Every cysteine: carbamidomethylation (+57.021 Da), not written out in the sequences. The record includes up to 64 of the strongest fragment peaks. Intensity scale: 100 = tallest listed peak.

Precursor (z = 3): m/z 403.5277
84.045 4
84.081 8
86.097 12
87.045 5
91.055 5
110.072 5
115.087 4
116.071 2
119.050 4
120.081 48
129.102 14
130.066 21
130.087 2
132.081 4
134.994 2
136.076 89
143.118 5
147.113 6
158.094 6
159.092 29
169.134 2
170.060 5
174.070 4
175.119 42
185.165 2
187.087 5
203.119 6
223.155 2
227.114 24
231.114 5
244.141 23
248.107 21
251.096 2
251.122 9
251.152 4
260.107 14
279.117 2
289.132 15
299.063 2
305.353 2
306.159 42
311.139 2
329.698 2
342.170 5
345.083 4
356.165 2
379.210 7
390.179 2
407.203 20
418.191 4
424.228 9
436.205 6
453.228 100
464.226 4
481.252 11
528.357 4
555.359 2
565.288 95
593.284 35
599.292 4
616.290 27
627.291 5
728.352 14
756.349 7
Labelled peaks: 175.12: y1+ | 306.16: y2+ | 453.23: y3+ | 227.11: y3++ | 616.29: y4+ | 244.14: b2+ | 407.20: b3+ | 593.28: b4+ | 756.35: b5+ | 158.09: y1-NH3+ | 289.13: y2-NH3+ | 436.21: y3-NH3+ | 390.18: b3-NH3+ | 379.21: a3+ | 565.29: a4+ | 728.35: a5+ | 251.12: FM-CO internal | 279.12: FM internal | 311.14: YF internal | 120.08: Imm-F | 136.08: Imm-Y | 159.09: Imm-W
Best candidate: SRYWYFMR 99%
PTMs: none | Chemical formula: C58H77N15O12S | Precursor error: +1.3 ppm | Explained intensity: 73% | Bond coverage: 6 of 7 | Residues whose order the peaks leave open: S1-R2

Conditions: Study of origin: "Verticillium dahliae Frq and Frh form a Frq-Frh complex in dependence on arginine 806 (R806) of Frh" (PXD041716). Sample origin: Verticillium dahliae JR2. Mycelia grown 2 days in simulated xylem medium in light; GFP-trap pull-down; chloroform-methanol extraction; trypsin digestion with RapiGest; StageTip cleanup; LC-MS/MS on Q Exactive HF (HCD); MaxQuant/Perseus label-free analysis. Sample details: strain: JR2; material: mycelium; medium: simulated xylem medium; time: 2 days; extract: GFP pull-down eluate. Enzyme: trypsin. The mass spectrometer used for acquisition was Q Exactive HF. Note that fragments of known charge are reported as if singly charged.